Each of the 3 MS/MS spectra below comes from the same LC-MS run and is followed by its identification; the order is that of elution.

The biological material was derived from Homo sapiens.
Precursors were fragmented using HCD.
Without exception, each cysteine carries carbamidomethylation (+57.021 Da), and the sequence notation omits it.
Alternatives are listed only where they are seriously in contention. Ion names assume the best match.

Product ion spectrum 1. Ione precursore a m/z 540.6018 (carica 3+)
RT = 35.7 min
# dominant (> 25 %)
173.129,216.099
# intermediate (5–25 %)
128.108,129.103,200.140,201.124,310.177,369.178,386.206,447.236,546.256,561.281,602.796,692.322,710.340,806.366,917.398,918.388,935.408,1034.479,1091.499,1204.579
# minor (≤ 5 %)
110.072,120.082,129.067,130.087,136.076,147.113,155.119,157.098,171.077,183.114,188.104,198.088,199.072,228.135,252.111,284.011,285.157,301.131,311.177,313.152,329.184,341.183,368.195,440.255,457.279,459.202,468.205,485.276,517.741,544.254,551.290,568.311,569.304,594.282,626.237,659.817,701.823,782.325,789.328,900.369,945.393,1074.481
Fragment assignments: [(147.113, "y1 +K"), (310.177, "y2 +Y"), (447.236, "y3 +H"), (561.281, "y4 +N"), (692.322, "y5 +M"), (806.366, "y6 +N"), (935.408, "y7 +E"), (468.205, "y7^2+"), (1034.479, "y8 +V"), (517.741, "y8^2+"), (1091.499, "y9 +G"), (546.256, "y9^2+"), (1204.579, "y10 +L"), (602.796, "y10^2+"), (659.817, "y11^2+ +N"), (710.340, "y12^2+ +T"), (201.124, "b2 +TV"), (129.103, "y1-H2O"), (130.087, "y1-NH3"), (544.254, "y4-NH3"), (917.398, "y7-H2O"), (918.388, "y7-NH3"), (459.202, "y7-H2O^2+"), (1074.481, "y9-NH3"), (594.282, "y10-NH3^2+"), (701.823, "y12-NH3^2+"), (183.114, "b2-H2O"), (568.311, "b6-H2O"), (173.129, "a2"), (157.098, "internal-GV"), (188.104, "internal-TN-CO"), (198.088, "internal-TN-H2O"), (200.140, "internal-NL-CO"), (216.099, "internal-TN"), (228.135, "internal-NL"), (252.111, "internal-NH"), (285.157, "internal-NLG"), (301.131, "internal-HY"), (329.184, "internal-TNL"), (386.206, "internal-TNLG"), (110.072, "imm H"), (136.076, "imm Y")]
Matches:
1) TVTNLGVENMNHYK: high
Theoretical neutral mass: 1618.7773 Da
Explained intensity: 86%

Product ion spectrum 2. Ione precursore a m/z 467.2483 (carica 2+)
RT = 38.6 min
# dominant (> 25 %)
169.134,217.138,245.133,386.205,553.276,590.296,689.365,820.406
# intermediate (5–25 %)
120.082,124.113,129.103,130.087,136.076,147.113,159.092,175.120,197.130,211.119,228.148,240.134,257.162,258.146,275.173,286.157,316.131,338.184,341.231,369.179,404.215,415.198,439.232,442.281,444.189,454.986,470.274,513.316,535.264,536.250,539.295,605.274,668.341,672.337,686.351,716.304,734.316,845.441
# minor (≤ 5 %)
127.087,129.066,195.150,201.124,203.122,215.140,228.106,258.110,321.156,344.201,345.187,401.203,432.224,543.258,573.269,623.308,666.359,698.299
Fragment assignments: [(147.113, "y1 +K"), (275.173, "y2 +Q"), (404.215, "y3 +Q(+0.98)"), (590.296, "y4 +W"), (689.365, "y5 +V"), (345.187, "y5^2+"), (820.406, "y6 +M"), (245.133, "b2 +LM"), (344.201, "b3 +V"), (129.103, "y1-H2O"), (130.087, "y1-NH3"), (257.162, "y2-H2O"), (258.146, "y2-NH3"), (386.205, "y3-H2O"), (573.269, "y4-NH3"), (672.337, "y5-NH3"), (217.138, "a2"), (415.198, "internal-VWQ(+0.98)"), (444.189, "internal-WQ(+0.98)Q"), (543.258, "internal-VWQ(+0.98)Q"), (159.092, "imm W")]
Matches:
1) LMVWQ(+0.98)QK: high
Theoretical neutral mass: 932.4790 Da
Explained intensity: 48%

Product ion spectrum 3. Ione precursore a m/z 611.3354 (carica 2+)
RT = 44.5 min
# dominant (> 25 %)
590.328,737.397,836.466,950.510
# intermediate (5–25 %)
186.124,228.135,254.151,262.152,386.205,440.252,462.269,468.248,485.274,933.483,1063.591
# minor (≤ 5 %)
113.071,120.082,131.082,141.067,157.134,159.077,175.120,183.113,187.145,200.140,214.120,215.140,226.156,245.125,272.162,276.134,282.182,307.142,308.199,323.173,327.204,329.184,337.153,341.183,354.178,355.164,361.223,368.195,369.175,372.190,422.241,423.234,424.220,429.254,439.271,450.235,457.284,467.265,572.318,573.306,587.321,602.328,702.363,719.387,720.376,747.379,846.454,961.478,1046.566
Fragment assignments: [(175.120, "y1 +R"), (262.152, "y2 +S"), (361.223, "y3 +V"), (462.269, "y4 +T"), (590.328, "y5 +Q"), (737.397, "y6 +F"), (836.466, "y7 +V"), (950.510, "y8 +N"), (1063.591, "y9 +L"), (159.077, "b2 +GT"), (272.162, "b3 +L"), (386.205, "b4 +N"), (485.274, "b5 +V"), (245.125, "y2-NH3"), (572.318, "y5-H2O"), (573.306, "y5-NH3"), (719.387, "y6-H2O"), (720.376, "y6-NH3"), (933.483, "y8-NH3"), (1046.566, "y9-NH3"), (141.067, "b2-H2O"), (254.151, "b3-H2O"), (368.195, "b4-H2O"), (369.175, "b4-NH3"), (467.265, "b5-H2O"), (468.248, "b5-NH3"), (131.082, "a2"), (602.328, "p-H2O^2+"), (186.124, "internal-NV-CO"), (187.145, "internal-TL-CO"), (200.140, "internal-LN-CO"), (214.120, "internal-NV"), (215.140, "internal-TL"), (228.135, "internal-LN"), (276.134, "internal-FQ"), (327.204, "internal-LNV"), (329.184, "internal-TLN"), (120.082, "imm F")]
Matches:
1) GTLNVFQTVSR: high
Theoretical neutral mass: 1220.6513 Da
Explained intensity: 86%